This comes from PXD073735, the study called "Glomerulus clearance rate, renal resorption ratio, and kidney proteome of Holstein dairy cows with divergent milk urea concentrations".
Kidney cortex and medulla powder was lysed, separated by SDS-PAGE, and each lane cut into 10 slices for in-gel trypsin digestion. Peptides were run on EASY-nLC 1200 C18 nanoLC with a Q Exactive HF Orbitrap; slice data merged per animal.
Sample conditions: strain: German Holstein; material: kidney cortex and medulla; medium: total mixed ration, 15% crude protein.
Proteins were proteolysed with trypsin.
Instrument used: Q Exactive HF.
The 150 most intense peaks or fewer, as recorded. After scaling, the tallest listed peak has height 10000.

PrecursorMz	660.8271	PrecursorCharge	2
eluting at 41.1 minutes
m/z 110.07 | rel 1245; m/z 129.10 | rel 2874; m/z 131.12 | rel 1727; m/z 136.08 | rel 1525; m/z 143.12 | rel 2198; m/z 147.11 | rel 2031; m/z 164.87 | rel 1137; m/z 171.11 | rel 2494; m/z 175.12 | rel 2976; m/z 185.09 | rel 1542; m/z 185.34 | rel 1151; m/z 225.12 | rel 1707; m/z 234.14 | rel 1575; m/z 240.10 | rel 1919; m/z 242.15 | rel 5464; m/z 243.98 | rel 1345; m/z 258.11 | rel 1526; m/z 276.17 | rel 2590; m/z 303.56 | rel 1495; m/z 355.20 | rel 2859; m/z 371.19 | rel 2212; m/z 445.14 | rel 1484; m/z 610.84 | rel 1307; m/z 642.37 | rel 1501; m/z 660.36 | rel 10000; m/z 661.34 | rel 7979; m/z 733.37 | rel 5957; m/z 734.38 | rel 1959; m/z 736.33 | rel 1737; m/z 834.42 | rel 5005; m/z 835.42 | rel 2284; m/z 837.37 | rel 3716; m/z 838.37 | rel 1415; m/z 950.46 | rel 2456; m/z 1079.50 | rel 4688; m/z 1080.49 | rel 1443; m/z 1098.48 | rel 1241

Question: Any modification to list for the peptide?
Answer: None to report.

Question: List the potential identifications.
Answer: IQELTAMEETR
Chance of being right: 99%

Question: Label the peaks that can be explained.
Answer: y1 at 175.12, y2 at 276.17, y6 at 736.33, y7 at 837.37, y8 at 950.46, y9 at 1079.50, b2 at 242.15, b3 at 371.19, b2-NH3 at 225.12

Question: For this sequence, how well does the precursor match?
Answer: Against the calculated m/z of 660.8268, the error is +0.4 ppm.

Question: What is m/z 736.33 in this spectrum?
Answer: m/z 736.33 = y6; the last 6 residues (AMEETR), charge 1+.